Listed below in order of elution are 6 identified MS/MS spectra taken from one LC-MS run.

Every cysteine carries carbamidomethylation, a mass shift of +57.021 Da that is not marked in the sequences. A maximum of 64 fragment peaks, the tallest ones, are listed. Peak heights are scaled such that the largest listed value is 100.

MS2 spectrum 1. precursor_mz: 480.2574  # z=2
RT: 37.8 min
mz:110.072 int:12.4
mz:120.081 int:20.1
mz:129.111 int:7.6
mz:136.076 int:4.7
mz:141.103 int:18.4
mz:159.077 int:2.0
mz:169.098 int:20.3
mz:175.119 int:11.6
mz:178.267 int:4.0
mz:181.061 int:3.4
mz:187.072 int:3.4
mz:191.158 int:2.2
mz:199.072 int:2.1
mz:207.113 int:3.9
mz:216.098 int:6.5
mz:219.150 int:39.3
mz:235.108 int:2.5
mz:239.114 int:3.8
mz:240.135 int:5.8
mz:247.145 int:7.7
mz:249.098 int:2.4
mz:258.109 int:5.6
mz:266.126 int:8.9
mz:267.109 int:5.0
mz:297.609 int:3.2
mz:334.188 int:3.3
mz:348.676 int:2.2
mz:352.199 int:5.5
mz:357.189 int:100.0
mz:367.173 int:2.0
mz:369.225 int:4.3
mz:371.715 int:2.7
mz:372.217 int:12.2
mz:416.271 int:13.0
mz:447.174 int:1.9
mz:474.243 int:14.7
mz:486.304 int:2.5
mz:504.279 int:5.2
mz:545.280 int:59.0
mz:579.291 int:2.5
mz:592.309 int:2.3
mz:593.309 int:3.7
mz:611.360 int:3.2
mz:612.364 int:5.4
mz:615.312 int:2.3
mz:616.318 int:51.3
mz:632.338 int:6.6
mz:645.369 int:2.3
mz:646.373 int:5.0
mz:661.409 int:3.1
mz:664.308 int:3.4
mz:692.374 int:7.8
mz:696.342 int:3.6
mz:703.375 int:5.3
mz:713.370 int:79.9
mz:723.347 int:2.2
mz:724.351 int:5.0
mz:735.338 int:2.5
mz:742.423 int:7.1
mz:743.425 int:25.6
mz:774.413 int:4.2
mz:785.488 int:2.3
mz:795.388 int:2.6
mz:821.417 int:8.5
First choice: FVPAAGQNR
Certainty: 99%
Theoretical neutral mass: 958.4985 Da
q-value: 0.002
From protein: Isoleucine--tRNA ligase (ileS, Q2KBZ3)
Position in protein: 483-491
Taxon: Rhizobium etli
Measured neutral mass: 958.500 Da
Residues the ladder does not order: F1-V2, G6-N8
Annotation:
120.08: imm(F)
141.10: internal-PA-CO
169.10: internal-PA
175.12: y1
219.15: a2
240.14: internal-PAA
247.15: b2
348.68: y7-NH3 2+
357.19: y7 2+
474.24: y4
545.28: y5
616.32: y6
696.34: y7-NH3
713.37: y7

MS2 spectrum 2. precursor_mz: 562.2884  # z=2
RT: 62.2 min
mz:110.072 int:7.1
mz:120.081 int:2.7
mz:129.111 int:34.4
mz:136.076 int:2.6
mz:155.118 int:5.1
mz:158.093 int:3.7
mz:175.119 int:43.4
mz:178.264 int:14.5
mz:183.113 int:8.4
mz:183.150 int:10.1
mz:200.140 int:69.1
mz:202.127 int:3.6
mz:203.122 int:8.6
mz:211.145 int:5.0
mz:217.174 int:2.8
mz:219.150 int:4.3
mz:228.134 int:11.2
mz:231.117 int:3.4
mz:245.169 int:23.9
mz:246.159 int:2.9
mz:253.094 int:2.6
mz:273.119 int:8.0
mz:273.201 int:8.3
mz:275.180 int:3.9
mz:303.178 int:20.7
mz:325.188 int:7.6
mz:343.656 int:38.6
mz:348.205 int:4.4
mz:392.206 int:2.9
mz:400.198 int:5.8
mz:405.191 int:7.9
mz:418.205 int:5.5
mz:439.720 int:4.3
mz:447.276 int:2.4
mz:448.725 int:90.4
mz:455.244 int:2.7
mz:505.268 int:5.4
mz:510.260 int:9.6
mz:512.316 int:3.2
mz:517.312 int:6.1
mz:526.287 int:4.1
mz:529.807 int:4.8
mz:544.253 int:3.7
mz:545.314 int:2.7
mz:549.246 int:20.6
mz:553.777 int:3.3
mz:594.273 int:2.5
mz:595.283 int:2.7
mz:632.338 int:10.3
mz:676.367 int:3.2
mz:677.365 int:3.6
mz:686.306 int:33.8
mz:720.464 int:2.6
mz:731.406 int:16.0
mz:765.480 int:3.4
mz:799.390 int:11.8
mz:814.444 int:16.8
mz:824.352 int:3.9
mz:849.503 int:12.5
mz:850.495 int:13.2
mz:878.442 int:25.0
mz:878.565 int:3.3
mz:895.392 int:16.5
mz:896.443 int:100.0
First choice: NLPLHMDGAR
Certainty: 99%
Theoretical neutral mass: 1122.5604 Da
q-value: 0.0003
From protein: L-threonine aldolase (RHE_CH03568, Q2K4B2)
Position in protein: 165-174
Taxon: Rhizobium etli
Measured neutral mass: 1122.562 Da
Residues the ladder does not order: none
Annotation:
110.07: imm(H)
158.09: y1-NH3
175.12: y1
183.15: internal-LP-CO
200.14: a2
211.15: internal-LP
228.13: b2
246.16: y2
303.18: y3
325.19: b3
343.66: y6 2+
348.21: internal-PLH
400.20: y7 2+
418.21: y4
448.73: y8 2+
505.27: y9 2+
549.25: y5
553.78: precursor-NH3 2+
594.27: internal-PLHMD
686.31: y6
799.39: y7
896.44: y8

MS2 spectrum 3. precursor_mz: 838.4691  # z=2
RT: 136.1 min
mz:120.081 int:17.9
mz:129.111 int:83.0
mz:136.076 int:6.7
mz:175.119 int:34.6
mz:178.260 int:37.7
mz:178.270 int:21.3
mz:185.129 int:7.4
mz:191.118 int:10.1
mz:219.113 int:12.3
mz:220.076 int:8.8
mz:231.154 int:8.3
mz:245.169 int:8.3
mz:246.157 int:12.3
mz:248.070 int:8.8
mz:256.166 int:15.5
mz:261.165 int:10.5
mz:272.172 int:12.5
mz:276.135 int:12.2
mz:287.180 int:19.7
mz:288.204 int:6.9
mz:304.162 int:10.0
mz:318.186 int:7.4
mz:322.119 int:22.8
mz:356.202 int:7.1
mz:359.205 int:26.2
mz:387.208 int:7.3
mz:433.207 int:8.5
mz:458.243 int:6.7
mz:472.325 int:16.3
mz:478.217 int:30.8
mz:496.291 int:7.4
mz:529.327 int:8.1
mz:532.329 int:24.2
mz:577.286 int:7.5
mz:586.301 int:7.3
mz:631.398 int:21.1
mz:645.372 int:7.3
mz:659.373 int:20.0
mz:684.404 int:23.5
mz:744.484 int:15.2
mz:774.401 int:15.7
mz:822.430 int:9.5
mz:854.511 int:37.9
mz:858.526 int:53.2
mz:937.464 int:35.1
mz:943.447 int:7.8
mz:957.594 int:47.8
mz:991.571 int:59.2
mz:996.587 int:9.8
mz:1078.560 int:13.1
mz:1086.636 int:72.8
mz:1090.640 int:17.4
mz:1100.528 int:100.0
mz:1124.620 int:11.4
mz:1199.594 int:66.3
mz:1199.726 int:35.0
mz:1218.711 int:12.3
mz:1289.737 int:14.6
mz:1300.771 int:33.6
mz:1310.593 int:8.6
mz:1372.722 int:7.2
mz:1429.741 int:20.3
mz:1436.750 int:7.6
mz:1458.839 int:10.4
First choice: ALAMAQVHGLPDLIAR
Certainty: 99%
Theoretical neutral mass: 1674.9239 Da
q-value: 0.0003
From protein: Single-stranded-DNA-specific exonuclease RecJ (recJ, Q2K916)
Position in protein: 36-51
Taxon: Rhizobium etli
Measured neutral mass: 1674.924 Da
Residues the ladder does not order: A1-L2, G9-L10, P11-D12
Annotation:
175.12: y1
185.13: b2
246.16: y2
256.17: b3
387.21: b4
458.24: b5
472.33: y4
496.29: y9 2+
586.30: b6
645.37: y12 2+
684.40: y6
822.43: b8
854.51: y8
991.57: y9
1090.64: y10
1289.74: y12

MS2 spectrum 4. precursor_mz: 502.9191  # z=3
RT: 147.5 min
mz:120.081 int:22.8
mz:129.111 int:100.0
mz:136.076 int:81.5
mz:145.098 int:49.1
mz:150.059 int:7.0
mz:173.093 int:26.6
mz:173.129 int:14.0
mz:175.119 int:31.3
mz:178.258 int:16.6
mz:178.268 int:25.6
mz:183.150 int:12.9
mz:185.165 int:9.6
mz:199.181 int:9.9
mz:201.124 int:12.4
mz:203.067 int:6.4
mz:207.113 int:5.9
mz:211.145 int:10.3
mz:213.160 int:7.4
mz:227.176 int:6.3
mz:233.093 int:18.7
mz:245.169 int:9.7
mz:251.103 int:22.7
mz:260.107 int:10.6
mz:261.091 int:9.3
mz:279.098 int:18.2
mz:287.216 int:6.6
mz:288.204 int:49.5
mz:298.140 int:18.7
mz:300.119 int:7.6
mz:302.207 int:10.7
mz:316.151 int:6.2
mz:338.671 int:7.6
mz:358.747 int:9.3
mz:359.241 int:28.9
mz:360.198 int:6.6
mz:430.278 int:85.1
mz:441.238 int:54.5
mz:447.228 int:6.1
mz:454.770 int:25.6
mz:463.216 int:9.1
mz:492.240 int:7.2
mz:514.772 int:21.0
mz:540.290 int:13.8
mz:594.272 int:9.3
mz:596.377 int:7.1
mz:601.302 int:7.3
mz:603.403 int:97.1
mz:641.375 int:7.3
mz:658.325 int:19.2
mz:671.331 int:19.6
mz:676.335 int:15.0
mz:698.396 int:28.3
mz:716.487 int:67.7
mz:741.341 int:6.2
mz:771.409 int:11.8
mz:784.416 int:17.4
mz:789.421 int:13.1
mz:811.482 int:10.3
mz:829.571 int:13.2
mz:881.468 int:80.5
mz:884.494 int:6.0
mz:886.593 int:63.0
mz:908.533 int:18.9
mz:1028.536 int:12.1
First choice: YDSLFPLMHDLR
Certainty: 99%
Theoretical neutral mass: 1505.7337 Da
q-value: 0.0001
From protein: Probable SAM-dependent methyltransferase protein (RHE_CH03764, Q2K3S3)
Position in protein: 200-211
Taxon: Rhizobium etli
Measured neutral mass: 1505.735 Da
Residues the ladder does not order: Y1-D2, S3-L4, H9-D10
Annotation:
120.08: imm(F)
136.08: imm(Y)
175.12: y1
251.10: a2
261.09: b2-H2O
279.10: b2
288.20: y2
298.14: internal-DSL-H2O
316.15: internal-DSL
441.24: y7 2+
463.22: internal-DSLF
514.77: y8 2+
540.29: y4
594.27: internal-PLMHD
671.33: y5
784.42: y6
881.47: y7
1028.54: y8

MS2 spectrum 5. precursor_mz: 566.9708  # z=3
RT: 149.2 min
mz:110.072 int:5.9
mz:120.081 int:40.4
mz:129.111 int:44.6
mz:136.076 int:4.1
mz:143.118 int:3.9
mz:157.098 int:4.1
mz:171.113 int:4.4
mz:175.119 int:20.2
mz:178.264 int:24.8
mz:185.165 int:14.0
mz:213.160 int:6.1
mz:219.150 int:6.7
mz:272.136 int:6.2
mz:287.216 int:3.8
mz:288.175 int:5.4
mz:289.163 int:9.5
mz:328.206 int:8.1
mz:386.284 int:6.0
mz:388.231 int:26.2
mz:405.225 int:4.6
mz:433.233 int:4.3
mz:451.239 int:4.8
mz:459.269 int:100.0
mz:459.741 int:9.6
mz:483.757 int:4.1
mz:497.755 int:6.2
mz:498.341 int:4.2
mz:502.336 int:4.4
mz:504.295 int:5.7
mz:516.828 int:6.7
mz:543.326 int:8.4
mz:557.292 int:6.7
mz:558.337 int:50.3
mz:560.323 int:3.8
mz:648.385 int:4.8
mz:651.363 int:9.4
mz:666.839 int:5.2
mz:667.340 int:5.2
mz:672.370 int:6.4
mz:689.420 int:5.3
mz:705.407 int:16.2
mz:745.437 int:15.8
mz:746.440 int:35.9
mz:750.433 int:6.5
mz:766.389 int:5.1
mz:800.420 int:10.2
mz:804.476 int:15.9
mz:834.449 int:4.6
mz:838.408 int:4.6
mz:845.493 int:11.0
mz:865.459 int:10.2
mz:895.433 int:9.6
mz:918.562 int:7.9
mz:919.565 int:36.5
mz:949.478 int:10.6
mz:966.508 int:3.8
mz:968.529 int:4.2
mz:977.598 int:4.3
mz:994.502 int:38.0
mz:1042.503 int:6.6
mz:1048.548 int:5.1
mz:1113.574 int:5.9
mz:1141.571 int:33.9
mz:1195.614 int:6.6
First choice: VGPLHFVDEFVAVNR
Certainty: 99%
Theoretical neutral mass: 1697.8889 Da
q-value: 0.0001
From protein: UDP-hexose transferase protein (exoU, Q2KC58)
Position in protein: 185-199
Taxon: Rhizobium etli
Measured neutral mass: 1697.891 Da
Residues the ladder does not order: P3-L4
Annotation:
110.07: imm(H)
120.08: imm(F)
143.12: internal-VA-CO
157.10: b2
171.11: internal-VA
175.12: y1
272.14: y2-NH3
289.16: y2
388.23: y3
405.23: internal-GPLH
433.23: b8 2+
459.27: y4
497.76: b9 2+
504.30: b5
558.34: y5
651.36: b6
666.84: y11 2+
667.34: y11 2+ 13C
705.41: y6
750.43: b7
800.42: y14 2+
834.45: y7
865.46: b8
949.48: y8
966.51: a9
994.50: b9
1048.55: y9
1113.57: a10
1141.57: b10
1195.61: y10

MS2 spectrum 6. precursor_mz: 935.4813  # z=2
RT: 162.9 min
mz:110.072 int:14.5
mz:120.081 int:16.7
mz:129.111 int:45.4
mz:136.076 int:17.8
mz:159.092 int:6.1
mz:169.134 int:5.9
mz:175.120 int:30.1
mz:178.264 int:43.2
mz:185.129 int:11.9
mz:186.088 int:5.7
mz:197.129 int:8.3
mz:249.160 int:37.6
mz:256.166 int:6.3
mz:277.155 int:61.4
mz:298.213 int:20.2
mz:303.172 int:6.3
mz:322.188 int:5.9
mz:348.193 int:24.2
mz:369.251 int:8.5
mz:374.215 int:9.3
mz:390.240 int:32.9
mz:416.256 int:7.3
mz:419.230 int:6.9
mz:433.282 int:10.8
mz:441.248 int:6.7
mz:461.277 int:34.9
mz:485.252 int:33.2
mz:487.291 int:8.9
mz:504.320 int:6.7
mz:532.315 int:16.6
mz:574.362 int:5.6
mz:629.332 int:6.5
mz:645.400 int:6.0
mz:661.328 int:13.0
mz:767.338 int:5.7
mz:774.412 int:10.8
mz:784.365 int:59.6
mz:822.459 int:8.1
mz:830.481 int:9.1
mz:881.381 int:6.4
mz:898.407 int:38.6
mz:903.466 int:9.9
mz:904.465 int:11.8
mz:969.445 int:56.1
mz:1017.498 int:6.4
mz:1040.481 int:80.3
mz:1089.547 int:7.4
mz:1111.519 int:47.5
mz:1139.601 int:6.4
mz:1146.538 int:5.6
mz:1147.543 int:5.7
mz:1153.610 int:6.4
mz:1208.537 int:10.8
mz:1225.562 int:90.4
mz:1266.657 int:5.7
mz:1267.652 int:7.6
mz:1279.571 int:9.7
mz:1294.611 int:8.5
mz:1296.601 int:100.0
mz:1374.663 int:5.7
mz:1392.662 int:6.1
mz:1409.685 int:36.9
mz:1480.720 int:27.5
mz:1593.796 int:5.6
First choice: LYIALANAAANPSDYFR
Certainty: 99%
Theoretical neutral mass: 1868.9421 Da
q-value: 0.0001
From protein: Probable potassium transport system protein Kup 1 (kup1, Q2KBW4)
Position in protein: 601-617
Taxon: Rhizobium etli
Measured neutral mass: 1868.948 Da
Residues the ladder does not order: L1-Y2, P12-D14
Annotation:
120.08: imm(F)
136.08: imm(Y)
175.12: y1
185.13: internal-IA
186.09: internal-AN
249.16: a2
256.17: internal-ALA
277.16: b2
298.21: internal-IAL
322.19: y2
348.19: internal-YIA
369.25: internal-IALA
390.24: b3
433.28: a4
461.28: b4
485.25: y3
574.36: b5
645.40: b6
767.34: y6-NH3
784.37: y6
830.48: b8
881.38: y7-NH3
898.41: y7
969.45: y8
1040.48: y9
1111.52: y10
1208.54: y11-NH3
1225.56: y11
1279.57: y12-NH3
1296.60: y12
1392.66: y13-NH3
1409.69: y13
1480.72: y14
1593.80: y15

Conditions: Sample source (organism): Rhizobium etli CFN 42. Conditions of this sample: strain: CFN42; material: free-living cells; setting: free-living culture; time: 6 h growth; medium: minimal medium with ammonium chloride and succinate. Proteolysis: trypsin. Instrument used: LTQ. Fragmentation used: HCD.